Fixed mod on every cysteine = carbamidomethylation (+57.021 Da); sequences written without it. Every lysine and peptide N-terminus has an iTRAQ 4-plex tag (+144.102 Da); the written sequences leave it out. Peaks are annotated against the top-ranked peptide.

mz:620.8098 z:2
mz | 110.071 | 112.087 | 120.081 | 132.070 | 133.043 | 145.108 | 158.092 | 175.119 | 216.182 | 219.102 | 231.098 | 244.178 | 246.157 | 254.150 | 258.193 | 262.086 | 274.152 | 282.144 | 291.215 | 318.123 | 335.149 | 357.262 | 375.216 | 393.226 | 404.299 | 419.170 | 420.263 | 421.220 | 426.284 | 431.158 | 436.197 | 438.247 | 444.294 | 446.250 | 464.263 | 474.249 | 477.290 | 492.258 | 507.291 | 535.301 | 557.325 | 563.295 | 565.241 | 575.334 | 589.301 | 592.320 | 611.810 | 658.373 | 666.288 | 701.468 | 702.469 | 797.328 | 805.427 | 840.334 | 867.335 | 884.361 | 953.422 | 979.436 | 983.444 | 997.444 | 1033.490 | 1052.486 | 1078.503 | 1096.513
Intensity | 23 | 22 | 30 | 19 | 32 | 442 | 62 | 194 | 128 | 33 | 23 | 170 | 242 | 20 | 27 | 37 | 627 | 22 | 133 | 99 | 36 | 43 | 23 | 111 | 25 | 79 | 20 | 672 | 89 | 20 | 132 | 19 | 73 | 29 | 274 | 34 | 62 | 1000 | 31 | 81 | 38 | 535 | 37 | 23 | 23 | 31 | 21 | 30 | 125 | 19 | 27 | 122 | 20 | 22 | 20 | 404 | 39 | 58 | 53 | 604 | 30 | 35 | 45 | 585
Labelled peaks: y8 at 997.44 | cleaved tag at 145.11 | y7 at 884.36 | y1 at 175.12 | b1 at 244.18 | y3 at 436.20 | a1 at 216.18 | y5 at 666.29 | y6 at 797.33 | y2-NH3 at 318.12 | b3-H2O at 426.28 | y3-NH3 at 419.17 | b3 at 444.29 | y1-NH3 at 158.09 | y8-H2O at 979.44 | b2 at 357.26 | b4-H2O at 557.33 | y4 at 565.24 | y2 at 335.15 | Imm-C(cam) at 133.04 | b5-H2O at 658.37 | b4 at 575.33 | Imm-R-NH3 at 112.09 | parent-H2O++ at 611.81 | b6 at 805.43 | y7-NH3 at 867.34
Top candidate: VLSMTETCR (confidence 0.99)
PTMs: only the fixed ones
Elemental formula: C47[13C]3H89N14[15N]O17S2
Share of listed intensity explained: 38%
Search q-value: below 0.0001
Measured neutral mass: 1239.605 Da

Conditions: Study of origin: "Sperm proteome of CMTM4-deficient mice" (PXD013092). Taxonomy: Mus musculus. Sample conditions: material: sperm; itraq mix: Cmtm4 knockout and wild type. Proteolytic enzyme: trypsin. Instrument of acquisition: Q Exactive.